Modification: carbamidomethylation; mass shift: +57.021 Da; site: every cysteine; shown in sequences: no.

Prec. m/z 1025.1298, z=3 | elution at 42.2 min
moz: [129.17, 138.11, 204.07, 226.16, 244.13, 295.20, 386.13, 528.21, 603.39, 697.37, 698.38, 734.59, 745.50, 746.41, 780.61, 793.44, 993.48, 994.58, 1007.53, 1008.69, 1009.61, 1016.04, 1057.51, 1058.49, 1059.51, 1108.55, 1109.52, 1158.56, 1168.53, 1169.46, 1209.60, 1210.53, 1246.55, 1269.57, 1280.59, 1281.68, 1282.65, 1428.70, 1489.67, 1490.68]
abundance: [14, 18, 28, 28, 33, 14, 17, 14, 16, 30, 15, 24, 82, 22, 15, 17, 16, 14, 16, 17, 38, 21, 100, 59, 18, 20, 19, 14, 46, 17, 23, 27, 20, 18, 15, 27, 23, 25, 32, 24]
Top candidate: KLYDYCDVPQCAAPSFDCGKPQ[Deamidated]VEPK
Reliability: 80%
Observed mass: 3072.368 Da
Peak assignments: 129.17 -> y1-H2O | 226.16 -> y2-H2O | 244.13 -> y2 | 745.50 -> y13(2+) | 1016.04 -> b17(2+) | 1057.51 -> b8 | 1158.56 -> y10 | 1489.67 -> y13 | 1490.68 -> y13 M+1

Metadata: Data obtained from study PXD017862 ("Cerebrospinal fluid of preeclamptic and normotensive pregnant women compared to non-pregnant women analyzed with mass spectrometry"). Organism of origin: Homo sapiens. The sample: material: cerebrospinal fluid. Digestion: trypsin. Precursors were fragmented using HCD; instrument: Orbitrap Fusion Lumos. Fragments were measured at unit resolution, so match them within 0.5 m/z.